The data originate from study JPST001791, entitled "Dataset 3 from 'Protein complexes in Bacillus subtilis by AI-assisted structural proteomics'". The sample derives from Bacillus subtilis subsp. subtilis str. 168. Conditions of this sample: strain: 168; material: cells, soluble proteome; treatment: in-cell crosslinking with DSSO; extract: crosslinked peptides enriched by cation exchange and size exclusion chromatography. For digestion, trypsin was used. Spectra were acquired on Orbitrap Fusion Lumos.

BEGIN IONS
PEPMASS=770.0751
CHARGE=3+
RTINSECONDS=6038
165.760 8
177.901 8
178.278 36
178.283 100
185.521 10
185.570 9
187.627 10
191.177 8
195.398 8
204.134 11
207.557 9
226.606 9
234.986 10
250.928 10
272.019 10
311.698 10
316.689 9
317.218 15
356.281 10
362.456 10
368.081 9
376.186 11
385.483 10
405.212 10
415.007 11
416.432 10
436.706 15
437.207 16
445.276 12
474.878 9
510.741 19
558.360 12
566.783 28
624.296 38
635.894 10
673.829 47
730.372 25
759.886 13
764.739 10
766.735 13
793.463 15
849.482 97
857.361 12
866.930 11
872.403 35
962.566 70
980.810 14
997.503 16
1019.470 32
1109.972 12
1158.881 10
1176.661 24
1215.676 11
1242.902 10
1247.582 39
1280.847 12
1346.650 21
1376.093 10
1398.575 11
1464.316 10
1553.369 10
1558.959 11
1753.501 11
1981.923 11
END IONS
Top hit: RLMNGNDAFLDVIGSFIQLGK
Confidence in the match: very high, 99%
Intensity explained: 49%
From protein: Heptaprenyl diphosphate synthase component 1 (hepS, P31112)
Order taken from the database: R1-A8, G14-F16, G20-K21
Explained peaks:
y2: 204.134
y3: 317.218
int. FLD: 376.186
int. IGSF: 405.212
b8²⁺: 436.706
b8²⁺ M+1: 437.207
y4: 445.276
y5: 558.360
b10²⁺: 566.783
b11²⁺: 624.296
b12²⁺: 673.829
b13²⁺: 730.372
y8: 849.482
b16-H2O²⁺: 866.930
b8: 872.403
y9: 962.566
b9: 1019.470
y11: 1176.661
b11: 1247.582
b12: 1346.650